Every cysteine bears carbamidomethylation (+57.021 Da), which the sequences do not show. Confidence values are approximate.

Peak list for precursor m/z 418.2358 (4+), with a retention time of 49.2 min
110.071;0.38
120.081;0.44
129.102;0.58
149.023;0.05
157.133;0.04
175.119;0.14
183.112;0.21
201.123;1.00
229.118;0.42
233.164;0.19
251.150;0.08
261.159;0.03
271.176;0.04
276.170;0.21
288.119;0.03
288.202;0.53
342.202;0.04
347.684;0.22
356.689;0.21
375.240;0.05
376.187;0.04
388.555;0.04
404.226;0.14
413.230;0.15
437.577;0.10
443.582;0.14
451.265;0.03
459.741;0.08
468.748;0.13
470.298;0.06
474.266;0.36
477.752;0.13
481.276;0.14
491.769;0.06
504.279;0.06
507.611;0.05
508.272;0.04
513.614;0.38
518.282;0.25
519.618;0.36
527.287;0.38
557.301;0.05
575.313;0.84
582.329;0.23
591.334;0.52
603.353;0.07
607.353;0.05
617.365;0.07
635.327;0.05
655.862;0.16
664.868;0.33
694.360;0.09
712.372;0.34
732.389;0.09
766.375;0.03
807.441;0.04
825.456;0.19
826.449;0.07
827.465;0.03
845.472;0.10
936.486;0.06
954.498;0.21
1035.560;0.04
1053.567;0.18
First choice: LDLFKVELHTGEIR
Confidence: firm
Could also be: n/a
Modifications: none; Chemical formula: C76H124N20O22; Precursor mass error: -3.5 ppm; Explained intensity: 83%; Bonds covered: 12 of 13; Protein: Protocadherin alpha-C2 (PCDHAC2, Q9Y5I4); Taxon: Homo sapiens; Stretches of unproven order: G11-E12
Peaks accounted for:
- 110.071: imm. H
- 120.081: imm. F
- 175.119: y(1)
- 201.123: a(2)
- 229.118: b(2)
- 233.164: int(LF-CO)
- 251.150: int(LH)
- 261.159: int(LF)
- 271.176: y(2)-NH3
- 276.170: int(FK)
- 288.119: int(TGE)
- 288.202: y(2)
- 342.202: b(3)
- 347.684: y(6)-H2O^2
- 356.689: y(6)^2
- 375.240: int(FKV)
- 376.187: int(DLF)
- 404.226: y(7)-H2O^2
- 413.230: y(7)^2
- 443.582: y(11)^3
- 468.748: y(8)-H2O^2
- 470.298: int(KVEL)
- 474.266: y(4)
- 477.752: y(8)^2
- 481.276: y(12)^3
- 504.279: int(DLFK)
- 518.282: y(9)-H2O^2
- 519.618: y(13)^3
- 527.287: y(9)^2
- 557.301: y(5)-H2O
- 575.313: y(5)
- 582.329: y(10)-H2O^2
- 591.334: y(10)^2
- 617.365: b(5)
- 655.862: y(11)-H2O^2
- 664.868: y(11)^2
- 694.360: y(6)-H2O
- 712.372: y(6)
- 807.441: y(7)-H2O
- 825.456: y(7)
- 827.465: b(7)-H2O
- 845.472: b(7)
- 936.486: y(8)-H2O
- 954.498: y(8)
- 1035.560: y(9)-H2O
- 1053.567: y(9)

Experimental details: The origin of the sample is Homo sapiens. Dissociation method: HCD.